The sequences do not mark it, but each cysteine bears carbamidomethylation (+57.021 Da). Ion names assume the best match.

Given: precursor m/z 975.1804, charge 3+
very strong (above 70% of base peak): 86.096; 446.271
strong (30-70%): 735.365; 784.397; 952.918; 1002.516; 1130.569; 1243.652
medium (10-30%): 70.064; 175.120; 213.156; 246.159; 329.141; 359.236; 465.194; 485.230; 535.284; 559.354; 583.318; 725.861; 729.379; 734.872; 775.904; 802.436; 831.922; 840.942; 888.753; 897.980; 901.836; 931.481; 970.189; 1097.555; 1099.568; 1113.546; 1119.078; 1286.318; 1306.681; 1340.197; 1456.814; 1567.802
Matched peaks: 175.120 = y1; 246.159 = y2; 359.236 = y3; 446.271 = y4; 559.354 = y5; 802.436 = y7; 931.481 = y8; 1002.516 = y9; 1130.569 = y10; 1243.652 = y11; 1097.555 = b10; 734.872 = b13++; 1567.802 = b14; 784.397 = b14++; 840.942 = b15++; 1113.546 = y10-NH3; 725.861 = b13-H2O++; 485.230 = internal DQLQ; 86.096 = imm(L/I)
Candidates:
1. KLEDQLQGGQIEEVILQAENELSLAR - 0.99
Molecular formula: C125H211N35O45
Precursor error: -3.6 ppm
Intensity explained: 61%
Cleavages seen: 13 of 25
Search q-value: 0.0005
Species: Equus caballus
Stretches of unproven order: K1-Q10, I11-E13, N20-E21

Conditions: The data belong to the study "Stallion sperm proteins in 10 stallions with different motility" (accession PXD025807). This one is from Equus caballus. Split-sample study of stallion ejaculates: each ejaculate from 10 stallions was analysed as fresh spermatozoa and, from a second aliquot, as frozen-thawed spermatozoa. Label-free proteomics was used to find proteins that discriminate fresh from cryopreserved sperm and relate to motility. The sample: material: spermatozoa; method: reversed-phase UHPLC, positive ESI, Q-TOF, auto MS/MS, label-free. The proteins were cleaved with trypsin. Fragmentation was done with CID.